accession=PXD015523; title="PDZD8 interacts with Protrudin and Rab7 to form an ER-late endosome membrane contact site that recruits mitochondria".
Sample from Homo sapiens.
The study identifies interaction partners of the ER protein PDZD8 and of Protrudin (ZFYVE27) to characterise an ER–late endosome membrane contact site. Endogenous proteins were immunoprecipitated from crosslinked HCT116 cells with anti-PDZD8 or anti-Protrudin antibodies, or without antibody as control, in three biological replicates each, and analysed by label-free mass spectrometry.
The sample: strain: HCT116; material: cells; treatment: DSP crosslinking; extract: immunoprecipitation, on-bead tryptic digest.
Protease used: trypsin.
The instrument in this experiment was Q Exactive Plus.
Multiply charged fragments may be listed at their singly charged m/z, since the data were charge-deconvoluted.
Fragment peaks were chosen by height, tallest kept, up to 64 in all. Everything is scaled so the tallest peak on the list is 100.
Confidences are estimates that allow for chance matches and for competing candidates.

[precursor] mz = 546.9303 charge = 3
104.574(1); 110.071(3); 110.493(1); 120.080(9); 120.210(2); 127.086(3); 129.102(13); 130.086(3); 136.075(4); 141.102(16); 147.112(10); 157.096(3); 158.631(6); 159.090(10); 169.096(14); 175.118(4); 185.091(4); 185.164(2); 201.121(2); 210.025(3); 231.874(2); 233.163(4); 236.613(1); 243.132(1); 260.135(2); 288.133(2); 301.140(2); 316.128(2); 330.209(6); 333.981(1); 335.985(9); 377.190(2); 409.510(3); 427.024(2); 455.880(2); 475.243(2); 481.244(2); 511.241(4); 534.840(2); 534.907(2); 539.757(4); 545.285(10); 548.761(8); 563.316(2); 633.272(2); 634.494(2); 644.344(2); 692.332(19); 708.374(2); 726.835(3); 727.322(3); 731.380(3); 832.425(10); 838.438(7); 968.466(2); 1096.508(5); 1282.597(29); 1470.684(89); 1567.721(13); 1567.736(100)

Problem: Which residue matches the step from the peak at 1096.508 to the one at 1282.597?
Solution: Gap of 186.089 observed, consistent with residue mass 186.079 for tryptophan (W).

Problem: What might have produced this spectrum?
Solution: {"APSTWEESGLRYDK": "very high"}

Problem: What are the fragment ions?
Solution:
147.112 y1
838.438 y7
1096.508 y9
548.761 y9(2+)
1282.597 y10
692.332 y11(2+)
1470.684 y12
1567.736 y13
169.096 b2
129.102 y1-H2O
130.086 y1-NH3
475.243 y8-H2O(2+)
539.757 y9-H2O(2+)
726.835 y12-H2O(2+)
727.322 y12-NH3(2+)
141.102 a2
157.096 internal PS-CO
185.091 internal PS
288.133 internal TW
316.128 internal WE
136.075 imm Y
159.090 imm W